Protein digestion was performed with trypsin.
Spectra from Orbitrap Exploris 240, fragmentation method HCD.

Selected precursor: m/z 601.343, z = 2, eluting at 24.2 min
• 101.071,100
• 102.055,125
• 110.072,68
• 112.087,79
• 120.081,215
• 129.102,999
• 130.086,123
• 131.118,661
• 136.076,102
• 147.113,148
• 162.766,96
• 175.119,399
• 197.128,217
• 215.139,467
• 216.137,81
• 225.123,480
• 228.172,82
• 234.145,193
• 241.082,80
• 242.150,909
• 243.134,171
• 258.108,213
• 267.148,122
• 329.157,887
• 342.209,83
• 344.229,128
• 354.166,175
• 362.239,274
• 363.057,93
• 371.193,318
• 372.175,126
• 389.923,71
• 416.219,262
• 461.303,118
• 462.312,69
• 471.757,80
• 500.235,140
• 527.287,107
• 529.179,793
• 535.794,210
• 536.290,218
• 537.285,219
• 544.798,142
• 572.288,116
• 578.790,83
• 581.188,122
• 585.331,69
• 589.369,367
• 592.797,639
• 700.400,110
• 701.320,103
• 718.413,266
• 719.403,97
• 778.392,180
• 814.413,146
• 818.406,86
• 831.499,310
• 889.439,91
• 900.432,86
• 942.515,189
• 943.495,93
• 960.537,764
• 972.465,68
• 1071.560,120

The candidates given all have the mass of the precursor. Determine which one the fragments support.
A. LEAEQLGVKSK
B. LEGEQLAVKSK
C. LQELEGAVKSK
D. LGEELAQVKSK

Final answer: C, LQELEGAVKSK.

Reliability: 99%
Assignments: 101.071 (Q immonium) | 102.055 (E immonium) | 129.102 (y1-H2O) | 130.086 (y1-NH3) | 147.113 (y1) | 216.137 (y2-H2O) | 225.123 (b2-NH3) | 234.145 (y2) | 242.150 (b2) | 258.108 (int(EGA)) | 344.229 (y3-H2O) | 354.166 (b3-NH3) | 362.239 (y3) | 371.193 (b3) | 372.175 (int(ELE)) | 461.303 (y4) | 500.235 (int(QELE)) | 535.794 (y10-H2O(2+)) | 536.290 (y10-NH3(2+)) | 544.798 (y10(2+)) | 589.369 (y6) | 700.400 (y7-H2O) | 718.413 (y7) | 831.499 (y8) | 942.515 (y9-H2O) | 960.537 (y9) | 1071.560 (y10-NH3)